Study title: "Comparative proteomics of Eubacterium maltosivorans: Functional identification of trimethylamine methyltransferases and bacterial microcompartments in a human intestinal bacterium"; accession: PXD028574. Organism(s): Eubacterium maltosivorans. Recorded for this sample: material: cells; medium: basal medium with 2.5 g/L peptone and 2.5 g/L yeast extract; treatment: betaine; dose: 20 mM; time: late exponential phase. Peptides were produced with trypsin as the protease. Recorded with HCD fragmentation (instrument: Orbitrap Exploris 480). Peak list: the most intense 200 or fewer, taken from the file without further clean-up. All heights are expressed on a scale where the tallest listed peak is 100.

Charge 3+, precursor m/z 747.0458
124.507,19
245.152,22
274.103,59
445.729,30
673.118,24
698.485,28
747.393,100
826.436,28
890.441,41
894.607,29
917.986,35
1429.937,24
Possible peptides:
* TGDMPLVLHGGTGIPDEM[Oxidation]VRK (0.60)
Observed mass: 2238.116 Da
Peak labels: 890.441 y7, 445.729 y7++, 917.986 y17++, 274.103 b3, 826.436 y7-CH4SO